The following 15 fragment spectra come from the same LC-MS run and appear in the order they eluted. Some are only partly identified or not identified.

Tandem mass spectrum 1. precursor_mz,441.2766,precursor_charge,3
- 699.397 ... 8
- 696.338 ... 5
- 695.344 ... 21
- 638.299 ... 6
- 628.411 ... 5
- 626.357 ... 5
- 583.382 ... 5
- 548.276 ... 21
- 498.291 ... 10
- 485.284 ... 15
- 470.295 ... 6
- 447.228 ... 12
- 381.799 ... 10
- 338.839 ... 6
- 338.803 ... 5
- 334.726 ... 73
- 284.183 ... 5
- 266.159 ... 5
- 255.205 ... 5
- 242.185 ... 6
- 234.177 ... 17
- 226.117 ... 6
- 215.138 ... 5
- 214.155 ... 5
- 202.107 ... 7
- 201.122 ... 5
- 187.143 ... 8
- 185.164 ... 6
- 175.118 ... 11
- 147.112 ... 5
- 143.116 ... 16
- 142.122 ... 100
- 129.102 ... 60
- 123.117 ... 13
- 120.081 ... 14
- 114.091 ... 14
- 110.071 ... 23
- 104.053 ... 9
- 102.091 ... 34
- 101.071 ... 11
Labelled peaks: 147.112 (y1+), 626.357 (y5+), 242.185 (b2+), 470.295 (b4+), 583.382 (b5+), 129.102 (y1-H2O+), 266.159 (y2-H2O+), 101.071 (Imm-Q), 110.071 (Imm-H)
Likeliest peptide: LKEVLIQTLHK
Confidence: fairly confident, 90%
Mods: none
Chemical formula: C61H108N16O16
Precursor mass error: -3.7 ppm
Protein match: GTPase HflX (hflX, A0A0K2GCC3)
Position in protein: 207-217
Observed mass: 1320.808 Da

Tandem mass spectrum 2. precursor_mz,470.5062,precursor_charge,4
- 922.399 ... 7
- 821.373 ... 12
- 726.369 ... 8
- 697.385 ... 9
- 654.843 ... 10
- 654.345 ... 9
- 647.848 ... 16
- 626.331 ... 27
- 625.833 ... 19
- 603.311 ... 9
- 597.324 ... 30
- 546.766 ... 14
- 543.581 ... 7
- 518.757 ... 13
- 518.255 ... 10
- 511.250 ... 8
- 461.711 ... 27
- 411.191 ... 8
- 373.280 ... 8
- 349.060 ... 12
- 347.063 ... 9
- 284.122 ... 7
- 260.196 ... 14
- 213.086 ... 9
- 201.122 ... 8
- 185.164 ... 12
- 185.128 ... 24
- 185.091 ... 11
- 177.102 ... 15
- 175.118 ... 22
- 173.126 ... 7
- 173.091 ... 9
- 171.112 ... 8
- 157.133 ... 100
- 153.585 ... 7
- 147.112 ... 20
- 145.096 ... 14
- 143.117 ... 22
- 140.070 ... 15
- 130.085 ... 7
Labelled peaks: 147.112 (y1+), 260.196 (y2+), 373.280 (y3+), 597.324 (y10++), 647.848 (y11++), 697.385 (y12++), 185.128 (b2+), 130.085 (y1-NH3+), 157.133 (a2+)
Likeliest peptide: ALETAVTPRPMSHDLIK
Confidence: fairly confident, 90%
Mods: none
Chemical formula: C82H139N23O25S
Precursor mass error: -4.1 ppm
Protein match: BFN domain-containing protein (NITMOv2_1763, A0A0K2GB60)
Position in protein: 58-74
Observed mass: 1877.996 Da

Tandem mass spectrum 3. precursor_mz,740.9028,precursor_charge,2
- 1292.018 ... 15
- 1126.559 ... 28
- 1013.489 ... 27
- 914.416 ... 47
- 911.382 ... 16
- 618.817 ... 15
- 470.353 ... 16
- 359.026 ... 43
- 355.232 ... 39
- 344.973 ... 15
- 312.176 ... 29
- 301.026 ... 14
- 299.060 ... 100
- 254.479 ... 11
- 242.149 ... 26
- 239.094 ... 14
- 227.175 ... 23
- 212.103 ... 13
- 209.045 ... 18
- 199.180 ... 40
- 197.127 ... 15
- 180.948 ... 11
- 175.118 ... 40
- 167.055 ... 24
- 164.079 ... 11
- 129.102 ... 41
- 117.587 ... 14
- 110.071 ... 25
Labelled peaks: 175.118 (y1+), 914.416 (y8+), 1013.489 (y9+), 1126.559 (y10+), 227.175 (b2+), 355.232 (b3+), 618.817 (y11-H2O++), 199.180 (a2+), 110.071 (Imm-H)
Likeliest peptide: LLQLVTEHGSIDR
Confidence: fairly confident, 90%
Mods: none
Chemical formula: C64H109N19O21
Precursor mass error: -9.1 ppm
Protein match: MEKHLA domain-containing protein (NITMOv2_4814, A0A0K2GKM4)
Position in protein: 113-125
Observed mass: 1479.791 Da

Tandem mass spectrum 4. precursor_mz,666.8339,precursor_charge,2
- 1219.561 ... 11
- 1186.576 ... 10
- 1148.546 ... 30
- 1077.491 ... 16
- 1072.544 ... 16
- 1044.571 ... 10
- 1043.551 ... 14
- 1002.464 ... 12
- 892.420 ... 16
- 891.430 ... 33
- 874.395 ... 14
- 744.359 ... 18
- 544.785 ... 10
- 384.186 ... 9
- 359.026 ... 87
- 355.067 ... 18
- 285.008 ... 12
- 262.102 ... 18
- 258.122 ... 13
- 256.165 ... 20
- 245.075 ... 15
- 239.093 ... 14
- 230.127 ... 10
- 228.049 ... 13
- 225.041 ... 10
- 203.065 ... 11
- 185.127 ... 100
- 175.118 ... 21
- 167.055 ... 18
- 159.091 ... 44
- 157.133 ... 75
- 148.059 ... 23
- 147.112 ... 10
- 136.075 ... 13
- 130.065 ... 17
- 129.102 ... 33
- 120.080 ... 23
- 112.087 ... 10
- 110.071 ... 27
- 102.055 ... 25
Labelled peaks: 148.059 (y1+), 262.102 (y2+), 744.359 (y7+), 891.430 (y8+), 1077.491 (y9+), 1148.546 (y10+), 1219.561 (y11+), 185.127 (b2+), 256.165 (b3+), 245.075 (y2-NH3+), 874.395 (y8-NH3+), 157.133 (a2+), 230.127 (int. AW-CO), 258.122 (int. AW), 102.055 (Imm-E), 112.087 (Imm-R-NH3), 120.080 (Imm-F), 159.091 (Imm-W)
Likeliest peptide: LAAWFRPSAANE
Confidence: confident, 99%
Mods: none
Chemical formula: C61H89N17O17
Precursor mass error: -6.7 ppm
Protein match: Uncharacterized protein (NITMOv2_2062, A0A0K2GCA3)
Position in protein: 109-120
Observed mass: 1331.653 Da

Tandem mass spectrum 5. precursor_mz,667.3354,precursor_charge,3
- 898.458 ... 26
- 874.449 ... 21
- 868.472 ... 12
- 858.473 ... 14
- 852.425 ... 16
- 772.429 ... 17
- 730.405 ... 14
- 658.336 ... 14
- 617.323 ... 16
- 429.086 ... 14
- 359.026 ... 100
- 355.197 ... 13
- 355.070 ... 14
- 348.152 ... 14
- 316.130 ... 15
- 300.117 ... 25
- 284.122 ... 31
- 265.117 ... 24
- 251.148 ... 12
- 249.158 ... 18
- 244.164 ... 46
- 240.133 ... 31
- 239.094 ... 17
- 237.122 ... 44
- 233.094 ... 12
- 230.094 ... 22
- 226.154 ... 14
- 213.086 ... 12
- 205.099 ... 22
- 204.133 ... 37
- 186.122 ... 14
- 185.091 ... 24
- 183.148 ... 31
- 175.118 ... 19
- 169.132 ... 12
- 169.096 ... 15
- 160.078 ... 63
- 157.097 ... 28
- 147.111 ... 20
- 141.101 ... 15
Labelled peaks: 147.111 (y1+), 244.164 (y2+), 185.091 (b2+), 300.117 (b3+), 226.154 (y2-H2O+), 157.097 (a2+)
Likeliest peptide: SPDAKPVEEHFGFLMAPK
Confidence: tentative, 60%
Alternative assignments: something unlisted, tentative, 40%
Observed mass: 1998.984 Da

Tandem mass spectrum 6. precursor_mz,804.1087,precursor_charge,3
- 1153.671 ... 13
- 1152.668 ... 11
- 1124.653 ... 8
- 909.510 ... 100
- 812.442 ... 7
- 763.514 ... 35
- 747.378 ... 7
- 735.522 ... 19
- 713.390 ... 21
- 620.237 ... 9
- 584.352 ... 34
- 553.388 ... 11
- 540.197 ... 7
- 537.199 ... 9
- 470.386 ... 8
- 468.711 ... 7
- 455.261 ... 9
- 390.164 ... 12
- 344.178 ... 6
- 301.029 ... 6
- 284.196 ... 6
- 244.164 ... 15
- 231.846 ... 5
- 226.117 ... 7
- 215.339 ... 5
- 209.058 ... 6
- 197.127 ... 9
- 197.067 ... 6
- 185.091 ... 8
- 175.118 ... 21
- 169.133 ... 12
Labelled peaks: 175.118 (y1+), 584.352 (y6+), 713.390 (y7+), 909.510 (y9+), 455.261 (y9++), 284.196 (b3+), 553.388 (b5+), 763.514 (b7+), 1152.668 (b10+), 735.522 (a7+), 169.133 (int. PV-CO), 197.127 (int. PV), 390.164 (int. PYE), 537.199 (int. PYEM[+15.9949]), 1153.671 (b10+ isotope)
Likeliest peptide: VALLRPIPYEM[+15.9949]TTPVEGPVGVR
Confidence: fairly confident, 90%
Mods: oxidation on M11
Chemical formula: C109H180N28O31S
Precursor mass error: -2.0 ppm
Protein match: PilZ domain-containing protein (NITMOv2_3417, A0A0K2GG24)
Position in protein: 21-42
Observed mass: 2409.304 Da

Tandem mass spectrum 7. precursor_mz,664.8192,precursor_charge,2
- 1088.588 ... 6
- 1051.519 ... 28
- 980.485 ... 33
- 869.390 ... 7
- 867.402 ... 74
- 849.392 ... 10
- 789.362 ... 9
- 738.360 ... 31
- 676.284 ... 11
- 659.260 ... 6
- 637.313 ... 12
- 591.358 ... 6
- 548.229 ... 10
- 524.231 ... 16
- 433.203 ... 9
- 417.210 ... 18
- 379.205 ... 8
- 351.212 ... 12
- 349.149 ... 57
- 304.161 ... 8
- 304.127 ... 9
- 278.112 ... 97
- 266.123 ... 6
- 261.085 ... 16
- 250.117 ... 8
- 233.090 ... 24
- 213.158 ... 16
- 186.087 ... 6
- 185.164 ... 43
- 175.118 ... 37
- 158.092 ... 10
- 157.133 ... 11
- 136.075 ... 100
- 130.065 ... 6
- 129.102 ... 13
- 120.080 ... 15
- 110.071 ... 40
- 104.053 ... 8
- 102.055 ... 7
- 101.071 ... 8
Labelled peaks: 175.118 (y1+), 524.231 (y4+), 637.313 (y5+), 738.360 (y6+), 867.402 (y7+), 980.485 (y8+), 1051.519 (y9+), 278.112 (b2+), 349.149 (b3+), 158.092 (y1-NH3+), 849.392 (y7-H2O+), 261.085 (b2-NH3+), 250.117 (a2+), 186.087 (int. NA), 102.055 (Imm-E), 104.053 (Imm-M), 136.075 (Imm-Y)
Likeliest peptide: YNAIETLSMMR
Confidence: confident, 99%
Mods: none
Chemical formula: C56H93N15O18S2
Precursor mass error: -2.0 ppm
Protein match: HEAT repeat domain-containing protein (NITMOv2_2409, A0A0K2GD76)
Position in protein: 112-122
Observed mass: 1327.624 Da
Another precursor seems to contribute: IVIGAHPTVAELLQDEER (3+), giving 213.158 (b2+), 304.161 (y2+), 433.203 (y3+), 548.229 (y4+), 591.358 (b6+), 676.284 (y5+)

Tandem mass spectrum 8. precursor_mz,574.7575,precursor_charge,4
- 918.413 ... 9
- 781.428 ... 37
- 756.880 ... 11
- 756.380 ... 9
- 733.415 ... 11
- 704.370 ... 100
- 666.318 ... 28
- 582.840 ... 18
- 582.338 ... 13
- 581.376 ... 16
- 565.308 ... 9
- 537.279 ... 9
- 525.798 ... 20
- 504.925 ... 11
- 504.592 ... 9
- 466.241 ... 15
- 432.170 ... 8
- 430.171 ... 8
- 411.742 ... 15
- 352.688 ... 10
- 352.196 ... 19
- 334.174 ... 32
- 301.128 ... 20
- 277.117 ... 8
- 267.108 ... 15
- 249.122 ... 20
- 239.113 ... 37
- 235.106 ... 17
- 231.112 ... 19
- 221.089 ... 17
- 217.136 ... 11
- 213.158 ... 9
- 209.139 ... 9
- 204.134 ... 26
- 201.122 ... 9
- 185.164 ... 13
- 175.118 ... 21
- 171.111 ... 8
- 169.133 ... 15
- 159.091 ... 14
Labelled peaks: 204.134 (y2+), 239.113 (b2+), 352.196 (b3+), 537.279 (b5+), 666.318 (b6+), 918.413 (y8-CH4SO+), 159.091 (Imm-W)
Likeliest peptide: THIGQEVDFTWTHM[+15.9949]FMDGK
Confidence: tentative, 55%
Alternative assignments: THIGQEVDFTWTHMFM[+15.9949]DGK, doubtful, 35%
Protein match: Alginate export domain-containing protein (NITMOv2_4425, A0A0K2GIM6)
Position in protein: 513-531
Observed mass: 2295.001 Da

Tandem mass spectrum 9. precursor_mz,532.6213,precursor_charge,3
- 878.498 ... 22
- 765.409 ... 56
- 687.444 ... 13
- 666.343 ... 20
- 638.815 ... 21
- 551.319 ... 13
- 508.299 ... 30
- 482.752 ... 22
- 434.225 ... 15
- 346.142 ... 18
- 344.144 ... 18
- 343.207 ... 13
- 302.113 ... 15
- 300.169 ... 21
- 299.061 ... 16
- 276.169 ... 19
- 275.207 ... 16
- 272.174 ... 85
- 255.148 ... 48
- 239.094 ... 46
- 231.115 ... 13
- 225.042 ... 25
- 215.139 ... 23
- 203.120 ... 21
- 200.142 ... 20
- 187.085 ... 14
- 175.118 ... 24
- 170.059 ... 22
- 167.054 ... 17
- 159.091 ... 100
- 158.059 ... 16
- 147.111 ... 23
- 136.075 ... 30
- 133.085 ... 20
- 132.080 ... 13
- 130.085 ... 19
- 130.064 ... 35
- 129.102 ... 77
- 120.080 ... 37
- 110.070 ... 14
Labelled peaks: 175.118 (y1+), 508.299 (y4+), 434.225 (y7++), 482.752 (y8++), 215.139 (a2+), 110.070 (Imm-H), 120.080 (Imm-F), 136.075 (Imm-Y)
Likeliest peptide: ELLYLPPFDPHVR
Confidence: fairly confident, 90%
Mods: none
Chemical formula: C77H114N18O19
Precursor mass error: -5.4 ppm
Protein match: Putative Tn7-like transposition protein C (NITMOv2_4278, A0A0K2GI82)
Position in protein: 51-63
Observed mass: 1594.842 Da

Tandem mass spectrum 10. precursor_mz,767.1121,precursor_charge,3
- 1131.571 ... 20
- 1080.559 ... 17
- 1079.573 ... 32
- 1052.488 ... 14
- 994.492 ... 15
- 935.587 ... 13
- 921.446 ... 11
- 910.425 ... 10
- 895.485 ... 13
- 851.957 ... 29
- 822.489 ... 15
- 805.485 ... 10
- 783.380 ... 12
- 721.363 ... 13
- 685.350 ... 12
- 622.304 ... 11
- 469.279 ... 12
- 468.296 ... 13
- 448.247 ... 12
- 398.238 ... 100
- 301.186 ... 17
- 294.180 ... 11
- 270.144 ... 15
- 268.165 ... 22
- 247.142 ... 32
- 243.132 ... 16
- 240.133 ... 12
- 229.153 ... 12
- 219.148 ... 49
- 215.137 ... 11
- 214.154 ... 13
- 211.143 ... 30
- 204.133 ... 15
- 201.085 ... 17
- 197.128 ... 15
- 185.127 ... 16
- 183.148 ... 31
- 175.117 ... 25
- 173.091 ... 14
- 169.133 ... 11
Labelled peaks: 204.133 (y2+), 301.186 (y3+), 398.238 (y4+), 469.279 (y5+), 685.350 (y7+), 895.485 (y9+), 448.247 (y9++), 1079.573 (y11+), 935.587 (b8+), 468.296 (b8++), 851.957 (y17-NH3++), 805.485 (b7-NH3+), 214.154 (a2+), 270.144 (int. ATP)
Likeliest peptide: QLKPLIELLATPSPLSEAPPGK
Confidence: fairly confident, 90%
Mods: none
Chemical formula: C106H179N25O31
Precursor mass error: -2.4 ppm
Protein match: Uncharacterized protein (NITMOv2_0397, A0A0K2G799)
Position in protein: 102-123
Observed mass: 2298.314 Da

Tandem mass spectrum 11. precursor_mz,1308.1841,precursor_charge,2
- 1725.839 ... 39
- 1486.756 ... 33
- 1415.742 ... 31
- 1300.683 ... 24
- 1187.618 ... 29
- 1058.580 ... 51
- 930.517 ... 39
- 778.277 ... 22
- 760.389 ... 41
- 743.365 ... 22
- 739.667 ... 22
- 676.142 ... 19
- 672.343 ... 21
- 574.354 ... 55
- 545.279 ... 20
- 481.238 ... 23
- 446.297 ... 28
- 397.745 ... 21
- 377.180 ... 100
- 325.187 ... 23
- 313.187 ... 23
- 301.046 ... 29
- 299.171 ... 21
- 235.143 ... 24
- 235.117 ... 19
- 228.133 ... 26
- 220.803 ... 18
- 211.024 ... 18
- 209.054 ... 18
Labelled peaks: 446.297 (y4+), 574.354 (y6+), 930.517 (y9+), 1058.580 (y11+), 1187.618 (y12+), 1415.742 (y14+), 1486.756 (y15+), 377.180 (b3+), 760.389 (b8+), 1725.839 (y17-NH3+), 672.343 (b7-NH3+), 743.365 (b8-NH3+), 235.143 (a2+), 228.133 (int. NL), 299.171 (int. NLA), 313.187 (int. ALQ)
Likeliest peptide: YVNLAGAALQQADLEGANLEGASLVK
Confidence: fairly confident, 90%
Mods: none
Chemical formula: C114H187N31O39
Precursor mass error: -2.5 ppm
Protein match: Pentapeptide repeat protein (NITMOv2_3836, A0A0K2GGY8)
Position in protein: 274-299
Observed mass: 2614.354 Da

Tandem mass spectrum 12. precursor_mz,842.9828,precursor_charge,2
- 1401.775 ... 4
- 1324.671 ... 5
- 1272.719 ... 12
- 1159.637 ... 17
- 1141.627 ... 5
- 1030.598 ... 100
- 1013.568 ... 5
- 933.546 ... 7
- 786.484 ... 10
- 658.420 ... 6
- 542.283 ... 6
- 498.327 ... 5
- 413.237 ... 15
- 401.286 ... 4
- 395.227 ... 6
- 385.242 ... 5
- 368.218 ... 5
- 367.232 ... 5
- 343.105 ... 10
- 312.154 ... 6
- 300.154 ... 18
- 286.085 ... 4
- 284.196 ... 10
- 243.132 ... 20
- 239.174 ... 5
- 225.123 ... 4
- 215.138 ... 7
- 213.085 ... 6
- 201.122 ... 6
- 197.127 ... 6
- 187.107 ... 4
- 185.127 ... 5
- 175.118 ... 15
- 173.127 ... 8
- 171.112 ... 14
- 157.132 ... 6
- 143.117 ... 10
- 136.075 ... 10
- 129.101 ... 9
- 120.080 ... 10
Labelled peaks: 175.118 (y1+), 401.286 (y3+), 658.420 (y6+), 786.484 (y8+), 933.546 (y9+), 1030.598 (y10+), 1159.637 (y11+), 1272.719 (y12+), 1401.775 (y13+), 171.112 (b2+), 284.196 (b3+), 413.237 (b4+), 1013.568 (y10-NH3+), 1141.627 (y11-H2O+), 395.227 (b4-H2O+), 143.117 (a2+), 385.242 (a4+), 215.138 (int. LE-CO), 225.123 (int. LE-H2O), 243.132 (int. LE), 300.154 (int. GLE), 120.080 (Imm-F)
Likeliest peptide: LGLELEPFGASAVLLR
Confidence: confident, 99%
Mods: none
Chemical formula: C78H129N19O22
Precursor mass error: -2.9 ppm
Protein match: DNA mismatch repair protein MutL (mutL, A0A0K2GGW3)
Position in protein: 479-494
Observed mass: 1683.951 Da

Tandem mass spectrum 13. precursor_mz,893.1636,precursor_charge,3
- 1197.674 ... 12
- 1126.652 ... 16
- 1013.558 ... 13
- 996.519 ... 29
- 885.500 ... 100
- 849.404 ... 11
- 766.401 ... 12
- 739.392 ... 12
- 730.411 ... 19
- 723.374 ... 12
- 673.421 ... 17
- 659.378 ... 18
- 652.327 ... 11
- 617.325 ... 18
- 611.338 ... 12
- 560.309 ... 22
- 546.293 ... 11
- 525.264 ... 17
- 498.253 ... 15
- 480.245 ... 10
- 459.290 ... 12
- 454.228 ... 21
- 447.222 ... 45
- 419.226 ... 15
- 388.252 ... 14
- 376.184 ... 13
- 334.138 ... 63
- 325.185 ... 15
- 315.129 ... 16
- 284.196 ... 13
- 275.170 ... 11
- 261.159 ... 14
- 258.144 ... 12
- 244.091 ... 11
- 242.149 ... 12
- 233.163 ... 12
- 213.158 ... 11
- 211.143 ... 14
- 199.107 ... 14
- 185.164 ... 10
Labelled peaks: 275.170 (y2+), 388.252 (y3+), 459.290 (y4+), 673.421 (y6+), 885.500 (y8+), 1013.558 (y9+), 1126.652 (y10+), 1197.674 (y11+), 334.138 (b3+), 447.222 (b4+), 560.309 (b5+), 659.378 (b6+), 730.411 (b7+), 258.144 (y2-NH3+), 419.226 (a4+), 185.164 (int. IV-CO), 199.107 (int. PT), 211.143 (int. PI), 213.158 (int. IV), 233.163 (int. FI-CO), 242.149 (int. LQ), 244.091 (int. NE), 261.159 (int. FI), 284.196 (int. IVA), 315.129 (int. NEA), 325.185 (int. PIN), 376.184 (int. DFI), 454.228 (int. PINE), 498.253 (int. PDLTA), 525.264 (int. PINEA), 611.338 (int. PDLTAL), 652.327 (int. PTPINE)
Likeliest peptide: ADFIIVAVPTPINEALQPDLTALQK
Confidence: confident, 99%
Mods: none
Chemical formula: C123H201N29O37
Precursor mass error: -1.8 ppm
Protein match: UDP-glucose/GDP-mannose dehydrogenase family protein (NITMOv2_3370, A0A0K2GGL3)
Position in protein: 76-100
Observed mass: 2676.469 Da

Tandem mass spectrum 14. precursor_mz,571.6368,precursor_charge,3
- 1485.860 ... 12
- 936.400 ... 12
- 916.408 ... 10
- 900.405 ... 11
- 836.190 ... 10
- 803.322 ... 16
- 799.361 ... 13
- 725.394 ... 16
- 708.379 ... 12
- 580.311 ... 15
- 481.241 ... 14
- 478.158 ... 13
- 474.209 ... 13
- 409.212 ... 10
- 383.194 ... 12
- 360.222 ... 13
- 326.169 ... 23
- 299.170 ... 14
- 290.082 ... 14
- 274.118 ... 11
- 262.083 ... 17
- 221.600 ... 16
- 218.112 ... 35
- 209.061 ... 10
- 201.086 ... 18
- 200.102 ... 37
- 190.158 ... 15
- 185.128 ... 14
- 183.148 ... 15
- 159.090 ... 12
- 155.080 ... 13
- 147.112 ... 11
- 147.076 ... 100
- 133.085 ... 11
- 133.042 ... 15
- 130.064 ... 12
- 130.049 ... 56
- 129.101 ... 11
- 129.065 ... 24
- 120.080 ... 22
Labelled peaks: 147.076 (y1+), 218.112 (y2+), 129.065 (b2+), 200.102 (b3+), 725.394 (b8+), 130.049 (y1-NH3+), 201.086 (y2-NH3+), 481.241 (b6-NH3+), 580.311 (b7-NH3+), 185.128 (int. AL), 262.083 (int. EC[+57.0215]-CO), 274.118 (int. C[+57.0215]L), 290.082 (int. EC[+57.0215]), 299.170 (int. ALN), 133.042 (Imm-C(cam))
Likeliest peptide: GAALNAVQIAEC[+57.0215]LIAAQ
Confidence: fairly confident, 90%
Mods: carbamidomethylation on C12
Chemical formula: C73H125N21O24S
Precursor mass error: -2.4 ppm
Protein match: Aspartate-semialdehyde dehydrogenase (asd, A0A0K2G9M1)
Position in protein: 325-341
Observed mass: 1711.889 Da

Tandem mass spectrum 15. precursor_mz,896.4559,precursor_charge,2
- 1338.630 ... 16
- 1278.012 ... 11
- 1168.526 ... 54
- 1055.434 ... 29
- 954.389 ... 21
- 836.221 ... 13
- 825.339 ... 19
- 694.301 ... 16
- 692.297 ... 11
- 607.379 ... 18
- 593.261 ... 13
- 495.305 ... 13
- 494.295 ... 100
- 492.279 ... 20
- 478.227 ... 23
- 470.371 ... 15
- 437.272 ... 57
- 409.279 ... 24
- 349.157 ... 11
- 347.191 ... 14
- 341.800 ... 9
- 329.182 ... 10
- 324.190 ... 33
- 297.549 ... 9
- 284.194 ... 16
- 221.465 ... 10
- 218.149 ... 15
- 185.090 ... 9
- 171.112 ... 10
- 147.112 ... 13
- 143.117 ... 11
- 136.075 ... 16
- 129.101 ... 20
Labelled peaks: 147.112 (y1+), 218.149 (y2+), 347.191 (y3+), 478.227 (y4+), 593.261 (y5+), 694.301 (y6+), 825.339 (y7+), 954.389 (y8+), 1055.434 (y9+), 1168.526 (y10+), 1338.630 (y12+), 129.101 (y1-H2O+), 329.182 (y3-H2O+), 324.190 (b3-NH3+), 437.272 (b4-NH3+), 494.295 (b5-NH3+), 607.379 (b6-NH3+), 143.117 (int. LG-CO), 171.112 (int. LG), 284.194 (int. LLG)
Likeliest peptide: QVLLGILTEMTDMEAK
Confidence: fairly confident, 90%
Mods: none
Chemical formula: C77H134N18O26S2
Precursor mass error: -10.4 ppm
Protein match: Uncharacterized protein (NITMOv2_1962, A0A0K2GBY4)
Position in protein: 98-113
Observed mass: 1790.897 Da

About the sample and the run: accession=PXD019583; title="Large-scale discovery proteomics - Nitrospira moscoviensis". This sample is of Nitrospira moscoviensis origin. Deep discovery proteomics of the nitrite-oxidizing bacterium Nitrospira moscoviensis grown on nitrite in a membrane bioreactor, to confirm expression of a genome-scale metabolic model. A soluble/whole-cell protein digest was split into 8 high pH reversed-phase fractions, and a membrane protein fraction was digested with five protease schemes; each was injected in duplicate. Experimental condition: run type: fraction series; strain: M-1; genome: NZ_CP011801.1; material: cells; medium: NOB mineral salts medium with nitrite; setting: membrane bioreactor, steady state; extract: soluble protein fraction, high pH reversed-phase fractionated; fraction: high pH fraction 6. The proteins had been digested by trypsin. Data were collected on Q Exactive.